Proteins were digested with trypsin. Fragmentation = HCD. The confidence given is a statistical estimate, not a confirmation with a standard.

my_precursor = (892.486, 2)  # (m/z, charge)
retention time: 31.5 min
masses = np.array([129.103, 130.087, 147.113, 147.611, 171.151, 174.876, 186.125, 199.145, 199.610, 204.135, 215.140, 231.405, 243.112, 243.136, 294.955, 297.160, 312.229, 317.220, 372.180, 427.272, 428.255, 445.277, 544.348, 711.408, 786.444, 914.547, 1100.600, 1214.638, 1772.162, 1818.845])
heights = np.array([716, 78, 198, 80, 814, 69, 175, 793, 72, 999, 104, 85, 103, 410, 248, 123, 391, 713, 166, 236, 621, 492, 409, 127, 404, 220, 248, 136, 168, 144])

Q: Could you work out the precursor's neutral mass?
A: 1782.957 Da. Working: subtract the proton mass 1.00728 from the m/z, then multiply by 2.

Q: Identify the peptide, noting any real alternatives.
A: VVLEENGEKNQVQLGK (confidence 99%)

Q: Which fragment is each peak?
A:
- y1 +K, 147.113
- y2 +G, 204.135
- y3 +L, 317.220
- y4 +Q, 445.277
- y5 +V, 544.348
- y7 +NQ, 786.444
- y8 +K, 914.547
- y10 +GE, 1100.600
- y11 +N, 1214.638
- b2 +VV, 199.145
- b3 +L, 312.229
- y1-H2O, 129.103
- y1-NH3, 130.087
- y2-H2O, 186.125
- y4-NH3, 428.255
- a2, 171.151
- int LE-CO, 215.140
- int NQ, 243.112
- int LE, 243.136
- int LEE, 372.180

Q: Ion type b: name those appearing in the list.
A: b2 and b3.